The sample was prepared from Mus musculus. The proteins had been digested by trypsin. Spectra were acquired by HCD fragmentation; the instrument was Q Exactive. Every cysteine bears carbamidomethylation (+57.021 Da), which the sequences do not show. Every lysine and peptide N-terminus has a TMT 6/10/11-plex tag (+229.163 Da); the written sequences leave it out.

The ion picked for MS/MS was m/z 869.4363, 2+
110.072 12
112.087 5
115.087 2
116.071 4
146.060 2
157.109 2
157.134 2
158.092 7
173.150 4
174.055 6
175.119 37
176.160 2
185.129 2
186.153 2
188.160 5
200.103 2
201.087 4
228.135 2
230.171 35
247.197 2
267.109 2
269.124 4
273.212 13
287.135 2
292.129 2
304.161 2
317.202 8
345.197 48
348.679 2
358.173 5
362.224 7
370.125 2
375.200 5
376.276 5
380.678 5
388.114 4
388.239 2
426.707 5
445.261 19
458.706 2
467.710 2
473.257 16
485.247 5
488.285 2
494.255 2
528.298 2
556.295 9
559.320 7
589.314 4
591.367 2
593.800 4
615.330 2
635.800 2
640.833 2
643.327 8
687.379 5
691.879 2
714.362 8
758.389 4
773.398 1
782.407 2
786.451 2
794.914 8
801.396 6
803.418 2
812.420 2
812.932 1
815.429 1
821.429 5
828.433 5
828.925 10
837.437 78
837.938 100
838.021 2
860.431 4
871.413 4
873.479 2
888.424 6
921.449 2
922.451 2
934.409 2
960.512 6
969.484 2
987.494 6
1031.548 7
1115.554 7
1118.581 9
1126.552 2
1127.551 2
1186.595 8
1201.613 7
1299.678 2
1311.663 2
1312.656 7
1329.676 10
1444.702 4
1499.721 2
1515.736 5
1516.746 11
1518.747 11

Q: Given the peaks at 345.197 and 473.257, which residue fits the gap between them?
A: A difference of 128.060 is observed; it matches glutamine (Q), residue mass 128.059.

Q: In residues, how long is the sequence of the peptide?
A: Residue count: 14.

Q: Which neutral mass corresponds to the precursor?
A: 1736.858 Da; that is (m/z − 1.00728) times 2.

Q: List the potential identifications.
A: DQM[Oxidation]SASSVQALAER
Estimated probability: 0.99
Runners-up: none

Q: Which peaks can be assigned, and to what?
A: R-17 immonium 112.087 | y1-18 157.109 | y1-17 158.092 | y1 175.119 | tag ion 230.171 | y2-17 287.135 | y2 304.161 | a1 317.202 | b1 345.197 | y3-17 358.173 | y3 375.200 | a2 445.261 | b2 473.257 | y4 488.285 | b3-64 556.295 | y5 559.320 | b4-64 643.327 | y6 687.379 | b5-64 714.362 | y7 786.451 | b6-64 801.396 | prec-64^2+ 837.437 | prec-64^2+ 13C 837.938 | prec-18^2+ 860.431 | y8 873.479 | b7-64 888.424 | b7-18 934.409 | y9 960.512 | b8-64 987.494 | y10 1031.548 | b9-64 1115.554 | y11 1118.581 | b10-64 1186.595 | y12-64 1201.613 | b11-64 1299.678 | y13-64 1329.676

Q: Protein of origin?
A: Syntaxin-6 (Stx6, Q9JKK1), residues 104 to 117.

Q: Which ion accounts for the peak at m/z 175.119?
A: Ion y1 is the peak at m/z 175.119: the last residue (R), charge 1+.

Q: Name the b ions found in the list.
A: b1 and b2.